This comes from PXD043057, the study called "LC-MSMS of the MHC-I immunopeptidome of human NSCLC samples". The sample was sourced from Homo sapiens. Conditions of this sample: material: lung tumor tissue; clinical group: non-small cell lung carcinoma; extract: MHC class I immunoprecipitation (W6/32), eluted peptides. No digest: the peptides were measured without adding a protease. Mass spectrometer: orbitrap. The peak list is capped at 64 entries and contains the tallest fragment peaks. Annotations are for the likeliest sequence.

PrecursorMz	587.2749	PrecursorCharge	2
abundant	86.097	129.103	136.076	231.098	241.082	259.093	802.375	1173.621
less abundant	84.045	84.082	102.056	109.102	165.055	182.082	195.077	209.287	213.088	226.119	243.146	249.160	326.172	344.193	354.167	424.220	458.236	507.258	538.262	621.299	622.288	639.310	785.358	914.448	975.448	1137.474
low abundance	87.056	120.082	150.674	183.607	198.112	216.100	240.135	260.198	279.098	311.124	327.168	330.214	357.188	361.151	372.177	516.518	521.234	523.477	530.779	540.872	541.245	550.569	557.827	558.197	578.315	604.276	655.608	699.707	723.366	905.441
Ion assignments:
- y1 +Y, 182.082
- y3 +KN, 424.220
- y4 +N, 538.262
- y5 +T, 639.310
- y6 +Y, 802.375
- y7^2+ +I, 458.236
- b2 +EE, 259.093
- b3 +I, 372.177
- y2-NH3, 279.098
- y4-NH3, 521.234
- y5-H2O, 621.299
- y5-NH3, 622.288
- b2-H2O, 241.082
- b3-H2O, 354.167
- b8-NH3, 975.448
- a1, 102.056
- a2, 231.098
- internal TN, 216.100
- internal NK, 243.146
- internal TNK, 344.193
- internal NKN, 357.188
- internal YTNK, 507.258
- imm(E-H2O), 84.045
- imm(K-NH3), 84.082
- imm(L/I), 86.097
- imm(N), 87.056
- imm(Y), 136.076
Suggested sequence: EEIYTNKNY, confident
Elemental formula: C52H76N12O19 | Calculated mass: 1172.5350 Da | Mass error: +0.2 ppm | Backbone bonds with an ion: 6 of 8 | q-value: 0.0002 | Order taken from the database: K7-N8